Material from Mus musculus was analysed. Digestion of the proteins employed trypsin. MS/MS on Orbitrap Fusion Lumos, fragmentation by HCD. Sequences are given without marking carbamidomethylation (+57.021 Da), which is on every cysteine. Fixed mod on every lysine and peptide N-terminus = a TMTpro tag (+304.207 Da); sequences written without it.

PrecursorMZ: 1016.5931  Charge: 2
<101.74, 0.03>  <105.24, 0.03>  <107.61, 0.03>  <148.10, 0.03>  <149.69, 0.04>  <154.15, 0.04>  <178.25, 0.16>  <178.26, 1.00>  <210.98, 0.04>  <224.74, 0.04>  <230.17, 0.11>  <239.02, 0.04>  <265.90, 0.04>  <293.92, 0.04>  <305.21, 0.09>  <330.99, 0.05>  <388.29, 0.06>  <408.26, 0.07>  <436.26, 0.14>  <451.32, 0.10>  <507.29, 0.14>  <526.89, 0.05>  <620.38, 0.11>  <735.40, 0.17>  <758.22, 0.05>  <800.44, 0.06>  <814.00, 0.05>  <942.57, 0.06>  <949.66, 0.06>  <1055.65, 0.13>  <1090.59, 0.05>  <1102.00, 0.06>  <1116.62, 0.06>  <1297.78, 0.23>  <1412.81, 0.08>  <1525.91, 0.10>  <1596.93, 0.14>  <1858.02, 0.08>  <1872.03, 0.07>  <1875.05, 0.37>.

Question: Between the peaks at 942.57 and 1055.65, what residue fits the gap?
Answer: Delta = 113.08; match: leucine or isoleucine (L/I) (residue mass 113.08).

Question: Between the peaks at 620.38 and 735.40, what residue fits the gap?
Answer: Between the peaks lies a gap of 115.02, matching aspartate (D), for which the residue mass is 115.03.

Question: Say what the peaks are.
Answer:
451.32	y(1)
942.57	y(5)
1055.65	y(6)
1297.78	y(8)
1412.81	y(9)
1525.91	y(10)
1596.93	y(11)
436.26	b(1)
507.29	b(2)
620.38	b(3)
735.40	b(4)
408.26	a(1)
305.21	whole tag

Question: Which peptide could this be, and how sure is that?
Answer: MALDIEIATYRK
Confidence: confident, 99%

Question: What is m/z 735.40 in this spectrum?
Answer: m/z 735.40 is identified as b(4), representing the first 4 residues (MALD), charge 1+.

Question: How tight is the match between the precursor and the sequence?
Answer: The m/z should be 1016.5915 in theory, so the error is +1.6 ppm.

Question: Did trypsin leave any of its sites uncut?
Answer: Missed cleavages: 1; C-terminal to R11.

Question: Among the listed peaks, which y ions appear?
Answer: y1, y5, y6, y8, y9, y10 and y11.